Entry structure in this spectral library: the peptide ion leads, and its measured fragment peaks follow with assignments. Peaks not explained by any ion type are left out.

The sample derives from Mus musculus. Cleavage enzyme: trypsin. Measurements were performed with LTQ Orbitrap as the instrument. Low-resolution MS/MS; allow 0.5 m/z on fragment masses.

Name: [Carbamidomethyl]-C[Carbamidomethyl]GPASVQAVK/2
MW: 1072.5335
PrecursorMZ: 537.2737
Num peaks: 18
275.1 23 b2
299.1 6 y3-H2O
317.3 8 y3
400.3 17 y8^2+
443.0 9 b4
445.1 12 y4
528.4 73 precursor-H2O^2+
544.5 9 y5
631.5 19 y6
702.4 5 y7
781.5 8 y8-H2O
799.5 100 y8
800.5 23 y8 isotope
811.5 6 b8-NH3
828.3 13 b8
856.5 10 y9
927.4 18 b9
928.5 6 b9 isotope
Estimated confidence: 90%